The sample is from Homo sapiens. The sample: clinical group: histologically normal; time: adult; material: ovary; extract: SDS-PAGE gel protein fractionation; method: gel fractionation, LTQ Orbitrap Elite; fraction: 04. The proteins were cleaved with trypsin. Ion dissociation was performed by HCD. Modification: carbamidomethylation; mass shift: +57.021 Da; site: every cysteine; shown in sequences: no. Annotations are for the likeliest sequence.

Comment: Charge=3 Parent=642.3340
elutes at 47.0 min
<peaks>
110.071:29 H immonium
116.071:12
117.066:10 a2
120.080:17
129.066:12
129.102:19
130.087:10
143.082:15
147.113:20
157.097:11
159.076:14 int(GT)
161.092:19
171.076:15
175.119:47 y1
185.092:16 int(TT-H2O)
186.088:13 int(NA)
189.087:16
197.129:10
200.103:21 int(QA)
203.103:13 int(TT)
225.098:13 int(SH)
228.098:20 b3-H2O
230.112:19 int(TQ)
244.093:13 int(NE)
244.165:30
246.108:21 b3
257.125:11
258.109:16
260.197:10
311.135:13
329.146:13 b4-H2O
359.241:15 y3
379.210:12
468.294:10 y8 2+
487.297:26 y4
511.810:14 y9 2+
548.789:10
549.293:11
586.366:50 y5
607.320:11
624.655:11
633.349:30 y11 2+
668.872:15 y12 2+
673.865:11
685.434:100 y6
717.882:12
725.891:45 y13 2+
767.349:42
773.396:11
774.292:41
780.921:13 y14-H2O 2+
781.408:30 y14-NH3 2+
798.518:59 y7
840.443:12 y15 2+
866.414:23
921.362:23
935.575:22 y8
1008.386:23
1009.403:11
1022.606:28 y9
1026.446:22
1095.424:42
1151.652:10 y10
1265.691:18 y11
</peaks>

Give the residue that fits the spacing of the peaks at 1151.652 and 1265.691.
The difference is 114.039, which corresponds to asparagine (N), residue mass 114.043.

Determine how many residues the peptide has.
Peptide length = 18 residues.

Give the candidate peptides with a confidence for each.
SGTTQNANESHIVVQALR
Conf.: 99%

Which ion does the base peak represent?
The peak at m/z 685.434 is assigned to y6, which represents the last 6 residues (VVQALR), charge 1+.

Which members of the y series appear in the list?
y1, y3, y4, y5, y6, y7, y8, y9, y10, y11, y12, y13 and y15.